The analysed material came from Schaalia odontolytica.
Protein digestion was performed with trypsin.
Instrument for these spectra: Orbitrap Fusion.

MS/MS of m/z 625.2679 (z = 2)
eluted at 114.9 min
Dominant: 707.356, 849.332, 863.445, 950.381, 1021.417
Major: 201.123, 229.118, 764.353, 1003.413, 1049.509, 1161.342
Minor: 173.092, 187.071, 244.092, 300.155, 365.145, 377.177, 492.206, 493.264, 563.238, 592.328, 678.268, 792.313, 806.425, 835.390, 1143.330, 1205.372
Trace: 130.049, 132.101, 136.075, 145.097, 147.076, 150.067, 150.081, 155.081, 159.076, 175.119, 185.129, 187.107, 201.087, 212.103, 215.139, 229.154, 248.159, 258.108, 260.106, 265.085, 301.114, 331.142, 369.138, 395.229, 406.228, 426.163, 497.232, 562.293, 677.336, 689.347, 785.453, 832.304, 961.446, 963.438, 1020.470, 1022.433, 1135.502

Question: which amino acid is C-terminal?
Arginine, R.

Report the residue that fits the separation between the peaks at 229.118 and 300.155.
A residue mass of 71.037, that of alanine (A), matches the observed gap of 71.037.

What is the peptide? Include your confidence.
DIATGNDADSDR [confident, 99%]

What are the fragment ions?
- 175.119: y1
- 377.177: y3
- 492.206: y4
- 563.238: y5
- 678.268: y6
- 792.313: y7
- 849.332: y8
- 950.381: y9
- 1021.417: y10
- 229.118: b2
- 300.155: b3
- 832.304: y8-17
- 1003.413: y10-18
- 201.123: a2
- 145.097: AT-28 internal
- 155.081: AT-18 internal
- 159.076: TG internal
- 173.092: AT internal
- 185.129: IA internal
- 187.071: DA internal
- 301.114: NDA internal

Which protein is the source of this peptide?
Phosphoglucomutase (pgm, A0A2X0VD07), residues 327 to 338; it is shared, with other genes numbering 3.

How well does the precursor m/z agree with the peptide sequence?
Calculation gives m/z 625.2682, hence an error of -0.5 ppm.

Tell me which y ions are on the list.
y1, y3, y4, y5, y6, y7, y8, y9 and y10.